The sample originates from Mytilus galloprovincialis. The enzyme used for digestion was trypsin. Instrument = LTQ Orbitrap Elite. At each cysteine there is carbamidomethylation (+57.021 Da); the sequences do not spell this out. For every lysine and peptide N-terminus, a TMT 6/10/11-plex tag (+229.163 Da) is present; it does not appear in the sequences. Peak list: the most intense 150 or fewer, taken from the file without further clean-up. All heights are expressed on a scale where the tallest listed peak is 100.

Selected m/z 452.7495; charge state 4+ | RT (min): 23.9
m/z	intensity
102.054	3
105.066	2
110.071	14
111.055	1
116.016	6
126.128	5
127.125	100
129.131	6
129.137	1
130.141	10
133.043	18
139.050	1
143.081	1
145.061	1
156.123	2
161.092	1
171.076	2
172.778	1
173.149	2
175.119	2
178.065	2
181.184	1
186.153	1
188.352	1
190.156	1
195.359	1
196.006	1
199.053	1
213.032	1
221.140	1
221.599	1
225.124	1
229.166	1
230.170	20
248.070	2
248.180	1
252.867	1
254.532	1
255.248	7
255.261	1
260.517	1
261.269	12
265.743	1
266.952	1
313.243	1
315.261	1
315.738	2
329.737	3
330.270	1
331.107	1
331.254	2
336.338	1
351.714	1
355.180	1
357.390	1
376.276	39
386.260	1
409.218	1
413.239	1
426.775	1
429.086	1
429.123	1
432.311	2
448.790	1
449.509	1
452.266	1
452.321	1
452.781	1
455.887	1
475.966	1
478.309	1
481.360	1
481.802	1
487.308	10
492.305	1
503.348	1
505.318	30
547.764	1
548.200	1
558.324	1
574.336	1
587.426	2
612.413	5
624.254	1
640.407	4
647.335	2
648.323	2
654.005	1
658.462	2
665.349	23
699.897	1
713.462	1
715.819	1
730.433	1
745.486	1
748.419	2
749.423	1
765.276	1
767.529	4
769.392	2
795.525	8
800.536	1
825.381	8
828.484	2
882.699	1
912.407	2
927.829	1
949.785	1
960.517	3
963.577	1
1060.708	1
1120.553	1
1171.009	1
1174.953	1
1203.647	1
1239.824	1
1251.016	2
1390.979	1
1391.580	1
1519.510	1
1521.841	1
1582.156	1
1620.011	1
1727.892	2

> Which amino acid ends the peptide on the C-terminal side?
Lysine, K.

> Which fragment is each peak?
- 376.28: y_1 +K
- 505.32: y_2 +E
- 665.35: y_3 +C
- 825.38: y_4 +C
- 912.41: y_5 +S
- 587.43: b_1 +K
- 658.46: b_2 +A
- 329.74: b_2^2+
- 795.53: b_3 +H
- 448.79: b_4^2+ +T
- 492.31: b_5^2+ +S
- 487.31: y_2-18
- 647.34: y_3-18
- 648.32: y_3-17
- 767.53: a_3
- 248.07: int SC
- 102.05: immonium E
- 110.07: immonium H
- 133.04: immonium C(cam)
- 230.17: cleaved tag
- 126.13: reporter
- 127.13: reporter
- 129.13: reporter
- 129.14: reporter
- 130.14: reporter

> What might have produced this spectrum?
1. KAHTSCCEK | 0.99

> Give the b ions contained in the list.
b1, b2, b3, b4 and b5.